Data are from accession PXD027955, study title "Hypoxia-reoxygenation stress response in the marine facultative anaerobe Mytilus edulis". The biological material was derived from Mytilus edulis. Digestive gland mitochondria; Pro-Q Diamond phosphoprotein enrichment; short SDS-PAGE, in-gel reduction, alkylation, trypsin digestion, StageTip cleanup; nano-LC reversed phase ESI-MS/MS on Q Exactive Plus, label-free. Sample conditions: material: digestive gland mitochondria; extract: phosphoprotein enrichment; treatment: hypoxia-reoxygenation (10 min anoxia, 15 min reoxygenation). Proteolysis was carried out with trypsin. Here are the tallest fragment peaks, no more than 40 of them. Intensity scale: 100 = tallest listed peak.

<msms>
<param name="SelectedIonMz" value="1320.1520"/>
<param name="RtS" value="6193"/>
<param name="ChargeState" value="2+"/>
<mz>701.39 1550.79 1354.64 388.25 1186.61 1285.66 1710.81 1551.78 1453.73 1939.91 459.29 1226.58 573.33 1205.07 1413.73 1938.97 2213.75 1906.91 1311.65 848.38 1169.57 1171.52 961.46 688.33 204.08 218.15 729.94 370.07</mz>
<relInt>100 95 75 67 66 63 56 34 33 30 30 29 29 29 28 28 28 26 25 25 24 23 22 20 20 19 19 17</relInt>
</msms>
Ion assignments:
y2+: 218.15
y4+: 388.25
y5+: 459.29
y6+: 573.33
y8+: 701.39
b7+: 848.38
b8+: 961.46
y12-NH3+: 1169.57
y12+: 1186.61
b10+: 1226.58
y13+: 1285.66
parent-NH3++: 1311.65
b11+: 1354.64
y14+: 1413.73
y15+: 1550.79
b14+: 1710.81
Likeliest peptide: LTQENFDLQHQVQELDGANAGLAK [99%]
Molecular formula: C113H179N33O40
Precursor error: -3.5 ppm
Explained intensity: 71%
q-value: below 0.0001
Protein match: Paramyosin (MEDL_24660, A0A8S3RM96)
Taxon: Mytilus edulis
Observed mass: 2638.289 Da
Order not fixed by the main ion series: L1-D7, Q13-E14, L15-D16, G17-A18, G21-L22, A23-K24